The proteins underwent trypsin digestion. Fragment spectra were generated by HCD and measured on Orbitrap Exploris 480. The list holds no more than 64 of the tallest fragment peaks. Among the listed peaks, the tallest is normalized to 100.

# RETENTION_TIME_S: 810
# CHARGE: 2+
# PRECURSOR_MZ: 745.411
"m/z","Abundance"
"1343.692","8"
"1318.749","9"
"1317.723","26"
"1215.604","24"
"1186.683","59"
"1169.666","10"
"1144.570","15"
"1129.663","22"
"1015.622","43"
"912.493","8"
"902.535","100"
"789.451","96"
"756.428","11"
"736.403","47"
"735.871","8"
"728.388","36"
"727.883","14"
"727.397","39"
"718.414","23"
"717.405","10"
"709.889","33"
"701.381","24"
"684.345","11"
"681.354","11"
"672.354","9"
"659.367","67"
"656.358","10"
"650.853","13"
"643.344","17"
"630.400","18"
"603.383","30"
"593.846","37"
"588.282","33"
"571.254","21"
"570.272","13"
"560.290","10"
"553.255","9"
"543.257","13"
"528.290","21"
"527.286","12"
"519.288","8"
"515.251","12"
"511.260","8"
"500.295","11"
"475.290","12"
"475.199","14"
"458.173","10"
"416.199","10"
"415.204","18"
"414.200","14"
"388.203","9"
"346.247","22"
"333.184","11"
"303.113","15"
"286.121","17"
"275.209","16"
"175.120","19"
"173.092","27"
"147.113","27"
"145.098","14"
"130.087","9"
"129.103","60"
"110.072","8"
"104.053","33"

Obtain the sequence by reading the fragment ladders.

The 2+ precursor ion, m/z 745.411, has neutral mass 1488.807 Da.

Here is the y series, read from the C-terminus and starting from water plus a proton (19.018):
y1 147.113: +128.095 = K
y2 275.209: +128.096 = K
y3 346.247: +71.038 = A
y4 475.290: +129.043 = E
y5 603.383: +128.093 = K
y6 718.414: +115.031 = D
y7 789.451: +71.037 = A
y8 902.535: +113.084 = L/I
y9 1015.622: +113.087 = L/I
y10 1129.663: +114.041 = N
y11 1186.683: +57.020 = G
y12 1317.723: +131.040 = M
End of the y ladder to MH+: 172.09 = tentatively A + T, order unknown

In the b series, reading runs from the N-terminus and begins at a proton (1.007):
b2 173.092: +172.085 = tentatively A + T, order unknown
b? 475.199: +302.107 = a stretch that the mass alone does not identify
b? 588.282: +113.083 = L/I
b? 1144.570: +556.288 = a stretch that the mass alone does not identify
b? 1215.604: +71.034 = A
b? 1343.692: +128.088 = K
MH+ minus water minus the last b ion: 128.11 = K

Result: <gap 172.085>MGNLLADKEAKK, incomplete where a mass is shown. L = Leu or Ile.

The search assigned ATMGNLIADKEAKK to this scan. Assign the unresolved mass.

Gap 172.085 -> AT (172.085)
Its calculated mass is 1488.797 Da, and the precursor gives 1488.807.

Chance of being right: 0.99
Labelled peaks: 147.113 = y1, 275.209 = y2, 346.247 = y3, 475.290 = y4, 603.383 = y5, 718.414 = y6, 789.451 = y7, 902.535 = y8, 1015.622 = y9, 1129.663 = y10, 1186.683 = y11, 593.846 = y11^2, 1317.723 = y12, 659.367 = y12^2, 709.889 = y13^2, 173.092 = b2, 475.199 = b5, 588.282 = b6, 1144.570 = b11, 1215.604 = b12, 1343.692 = b13, 672.354 = b13^2, 129.103 = y1-18, 130.087 = y1-17, 701.381 = y6-17, 1169.666 = y11-17, 650.853 = y12-17^2, 286.121 = b3-18, 458.173 = b5-17, 570.272 = b6-18, 571.254 = b6-17, 684.345 = b7-17, 145.098 = a2, 560.290 = a6, 736.403 = parent-18^2, 303.113 = int(MGN), 416.199 = int(MGNL), 104.053 = imm(M)